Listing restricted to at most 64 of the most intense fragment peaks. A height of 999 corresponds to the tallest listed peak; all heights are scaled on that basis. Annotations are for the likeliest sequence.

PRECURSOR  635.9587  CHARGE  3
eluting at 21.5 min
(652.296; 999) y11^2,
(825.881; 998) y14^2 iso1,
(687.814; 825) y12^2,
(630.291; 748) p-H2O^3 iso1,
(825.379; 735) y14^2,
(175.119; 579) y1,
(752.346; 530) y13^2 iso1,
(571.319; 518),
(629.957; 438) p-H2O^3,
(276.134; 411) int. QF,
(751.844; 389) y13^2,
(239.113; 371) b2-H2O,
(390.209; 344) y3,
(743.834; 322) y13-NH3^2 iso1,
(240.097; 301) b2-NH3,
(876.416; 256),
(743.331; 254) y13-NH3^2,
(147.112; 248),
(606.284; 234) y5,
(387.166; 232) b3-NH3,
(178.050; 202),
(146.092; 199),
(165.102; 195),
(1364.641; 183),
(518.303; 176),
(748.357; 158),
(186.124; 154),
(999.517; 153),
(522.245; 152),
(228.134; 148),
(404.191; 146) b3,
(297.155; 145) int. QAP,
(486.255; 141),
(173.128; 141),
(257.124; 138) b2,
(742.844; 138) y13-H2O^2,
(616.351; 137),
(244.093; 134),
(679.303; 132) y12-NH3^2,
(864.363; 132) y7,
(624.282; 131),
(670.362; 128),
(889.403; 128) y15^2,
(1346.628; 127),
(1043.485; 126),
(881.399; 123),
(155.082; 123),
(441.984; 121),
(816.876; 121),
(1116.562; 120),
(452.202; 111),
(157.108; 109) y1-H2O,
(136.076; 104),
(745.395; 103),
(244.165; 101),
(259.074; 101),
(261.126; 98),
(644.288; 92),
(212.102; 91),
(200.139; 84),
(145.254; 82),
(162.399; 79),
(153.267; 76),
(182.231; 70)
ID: QQFQAPARDEESESQR [99%]
Mods: none; Chemical formula: C77H120N26O31; Monoisotopic mass: 1904.8613 Da; Mass error: -3.7 ppm; Matched intensity: 64%; Cleavages seen: 9 of 15; Protein: Protein phosphatase 1 regulatory subunit (ppp1r12c, A0A671TMA3); Species: Sparus aurata; Residues the ladder does not order: P6-D9, S12-E13, S14-Q15

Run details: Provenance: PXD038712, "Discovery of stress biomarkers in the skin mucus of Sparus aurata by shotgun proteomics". The sample was obtained from Sparus aurata. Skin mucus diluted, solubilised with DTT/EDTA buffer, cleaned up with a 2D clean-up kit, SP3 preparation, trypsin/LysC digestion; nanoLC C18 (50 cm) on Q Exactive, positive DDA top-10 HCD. The sample was digested using trypsin. The instrument was Q Exactive.